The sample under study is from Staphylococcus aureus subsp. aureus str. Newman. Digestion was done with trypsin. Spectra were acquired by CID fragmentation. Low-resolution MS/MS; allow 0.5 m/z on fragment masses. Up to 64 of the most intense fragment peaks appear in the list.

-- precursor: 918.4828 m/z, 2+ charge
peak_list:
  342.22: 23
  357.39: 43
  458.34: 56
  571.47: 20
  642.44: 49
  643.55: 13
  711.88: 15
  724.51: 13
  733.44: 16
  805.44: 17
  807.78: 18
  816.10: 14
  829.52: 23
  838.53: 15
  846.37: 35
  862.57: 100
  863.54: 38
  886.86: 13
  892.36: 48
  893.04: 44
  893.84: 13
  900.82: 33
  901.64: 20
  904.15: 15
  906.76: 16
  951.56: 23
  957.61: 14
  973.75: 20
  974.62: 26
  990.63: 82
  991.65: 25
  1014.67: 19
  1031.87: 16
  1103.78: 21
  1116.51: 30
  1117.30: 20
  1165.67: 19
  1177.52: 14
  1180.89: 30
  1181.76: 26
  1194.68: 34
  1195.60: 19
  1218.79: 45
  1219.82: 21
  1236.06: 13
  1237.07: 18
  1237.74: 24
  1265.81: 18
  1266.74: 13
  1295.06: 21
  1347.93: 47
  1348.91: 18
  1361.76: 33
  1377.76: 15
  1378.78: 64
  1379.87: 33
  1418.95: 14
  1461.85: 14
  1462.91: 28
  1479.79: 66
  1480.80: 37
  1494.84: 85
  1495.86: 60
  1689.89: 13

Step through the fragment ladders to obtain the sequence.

Converting the precursor at m/z 918.4828 (2+) to neutral mass gives 1834.951 Da.

From a start of water plus a proton (19.018), the y ions read from the C-terminal end:
y ion 357.39: +338.37 = a stretch of undetermined residues
y ion 458.34: +100.95 = T
y ion 571.47: +113.13 = L/I
y ion 642.44: +70.97 = A
y ion 805.44: +163.00 = Y
y ion 862.57: +57.13 = G
y ion 990.63: +128.06 = K/Q
y ion 1103.78: +113.15 = L/I
y ion 1218.79: +115.01 = D
y ion 1347.93: +129.14 = E
y ion 1494.84: +146.91 = F
From the end of the y ladder to the whole peptide (MH+): 341.12 = a stretch of undetermined residues

Stepping through the b ions from the N-terminus, beginning from a proton (1.007):
b ion 342.22: +341.21 = a stretch of undetermined residues
b ion 733.44: +391.22 = a stretch of undetermined residues
b ion 846.37: +112.93 = L/I
b ion 974.62: +128.25 = K/Q
b ion 1194.68: +220.06 = possibly G + Y
b ion 1378.78: +184.10 = possibly A + L/I, or P + S
b ion 1479.79: +101.01 = T
b ion 1689.89: +210.10 = possibly L/I + P
Gap from the last b ion to MH+ - H2O: 128.06 = K/Q

These steps get as far as [341.21 Da]FEDL(K/Q)GYALT[210.10 Da](K/Q), leaving the gaps open. Each L may be isoleucine.

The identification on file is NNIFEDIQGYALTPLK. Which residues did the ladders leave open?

- NNI: calculated 341.170, observed 341.21
- PL: calculated 210.137, observed 210.10
Total: 1834.947 Da calculated, 1834.951 Da from the precursor.

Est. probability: 99%
Peaks accounted for:
342.22 → b3
357.39 → y3
458.34 → y4
571.47 → y5
642.44 → y6
643.55 → y6 isotope
733.44 → b6
805.44 → y7
829.52 → b7-NH3
846.37 → b7
862.57 → y8
863.54 → y8 isotope
957.61 → b8-NH3
974.62 → b8
990.63 → y9
991.65 → y9 isotope
1103.78 → y10
1177.52 → b10-NH3
1194.68 → b10
1195.60 → b10 isotope
1218.79 → y11
1219.82 → y11 isotope
1347.93 → y12
1348.91 → y12 isotope
1378.78 → b12
1379.87 → b12 isotope
1461.85 → b13-H2O
1479.79 → b13
1480.80 → b13 isotope
1494.84 → y13
1495.86 → y13 isotope
1689.89 → b15